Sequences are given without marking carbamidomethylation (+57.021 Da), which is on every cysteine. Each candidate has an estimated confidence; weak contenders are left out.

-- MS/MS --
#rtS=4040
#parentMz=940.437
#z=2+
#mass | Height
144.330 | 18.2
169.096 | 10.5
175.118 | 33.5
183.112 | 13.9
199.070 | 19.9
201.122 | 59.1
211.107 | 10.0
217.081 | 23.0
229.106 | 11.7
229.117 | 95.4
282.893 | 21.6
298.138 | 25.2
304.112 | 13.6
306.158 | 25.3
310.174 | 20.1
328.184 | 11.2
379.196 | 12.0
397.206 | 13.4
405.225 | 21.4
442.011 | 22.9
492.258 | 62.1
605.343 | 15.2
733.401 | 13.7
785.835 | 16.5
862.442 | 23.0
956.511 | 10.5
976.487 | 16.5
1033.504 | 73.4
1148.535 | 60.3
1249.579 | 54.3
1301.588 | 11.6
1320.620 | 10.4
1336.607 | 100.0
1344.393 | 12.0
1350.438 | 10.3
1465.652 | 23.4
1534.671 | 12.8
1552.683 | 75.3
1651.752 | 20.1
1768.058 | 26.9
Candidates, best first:
* EVVSESTDGNEQLSVMR | 99%
Modifications: none; Chemical formula: C75H126N22O32S; Share of listed intensity explained: 79%; Backbone bonds with an ion: 15 of 16; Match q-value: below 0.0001; Protein: EMAP like 3 (EML3, A0A671X4D2); Residues: 775-791; Measured neutral mass: 1878.859 Da; Residues the ladder does not order: E1-V2
Ion assignments: 175.118 [y1], 199.070 [internal SE-H2O], 201.122 [a2], 211.107 [b2-H2O], 217.081 [internal SE], 229.117 [b2], 304.112 [internal SES], 306.158 [y2], 310.174 [b3-H2O], 328.184 [b3], 397.206 [b4-H2O], 405.225 [y3], 492.258 [y4], 605.343 [y5], 733.401 [y6], 862.442 [y7], 976.487 [y8], 1033.504 [y9], 1148.535 [y10], 1249.579 [y11], 1336.607 [y12], 1465.652 [y13], 1534.671 [y14-H2O], 1552.683 [y14], 1651.752 [y15]

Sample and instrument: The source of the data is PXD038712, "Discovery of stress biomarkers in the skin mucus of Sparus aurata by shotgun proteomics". The sample analysed here came from Sparus aurata. Recorded for this sample: material: skin mucus; treatment: hypoxia. Proteins were cut into peptides with trypsin. Instrument used: Q Exactive.